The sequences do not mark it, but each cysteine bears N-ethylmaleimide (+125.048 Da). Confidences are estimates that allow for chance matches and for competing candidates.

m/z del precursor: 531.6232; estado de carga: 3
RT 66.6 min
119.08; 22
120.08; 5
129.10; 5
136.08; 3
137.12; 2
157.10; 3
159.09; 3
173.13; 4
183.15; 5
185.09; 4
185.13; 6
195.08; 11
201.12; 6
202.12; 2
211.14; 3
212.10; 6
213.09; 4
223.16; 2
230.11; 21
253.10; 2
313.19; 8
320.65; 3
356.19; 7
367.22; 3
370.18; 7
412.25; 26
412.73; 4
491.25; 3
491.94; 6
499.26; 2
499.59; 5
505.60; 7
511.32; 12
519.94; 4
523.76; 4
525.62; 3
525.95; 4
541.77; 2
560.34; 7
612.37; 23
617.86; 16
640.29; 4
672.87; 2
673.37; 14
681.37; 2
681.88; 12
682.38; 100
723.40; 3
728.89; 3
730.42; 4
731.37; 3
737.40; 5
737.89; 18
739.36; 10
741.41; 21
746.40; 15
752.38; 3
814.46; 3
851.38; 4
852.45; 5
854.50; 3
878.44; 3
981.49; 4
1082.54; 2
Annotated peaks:
y1 185.13
y2 313.19
y2^2+ 157.10
y3 412.25
y4 511.32
y5 612.37
y6 741.41
y7 854.50
y9^2+ 560.34
y10^2+ 617.86
y11^2+ 682.38
y12^2+ 746.40
b2 230.11
b5 640.29
b5^2+ 320.65
b6 739.36
b6^2+ 370.18
b7 852.45
b8 981.49
b8^2+ 491.25
b9 1082.54
b9^2+ 541.77
y6-H2O 723.40
y11-H2O^2+ 673.37
y12-H2O^2+ 737.40
y12-NH3^2+ 737.89
b2-H2O 212.10
b2-NH3 213.09
a2 202.12
p-H2O^3+ 525.62
p-NH3^3+ 525.95
internal-TV-CO 173.13
internal-TV 201.12
Sequence: TQEDR[Label:13C(6)15N(4)]VIETVVQR[Label:13C(6)15N(4)]
Match confidence: high, 99%
Other contenders: -
Elemental formula: C53[13C]12H113N13[15N]8O24
Calculated mass: 1591.8433 Da
Bond coverage: 12 of 12
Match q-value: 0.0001
Precursor neutral mass: 1591.848 Da
Order taken from the database: none

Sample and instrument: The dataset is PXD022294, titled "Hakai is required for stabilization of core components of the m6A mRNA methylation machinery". Taxonomy: Drosophila melanogaster. Recorded for this sample: strain: S2R+; material: cells; silac mix: Hakai knockdown (heavy) vs lacZ control knockdown (light), forward. The enzyme used for digestion was trypsin. Run on Q Exactive Plus, fragmented with HCD.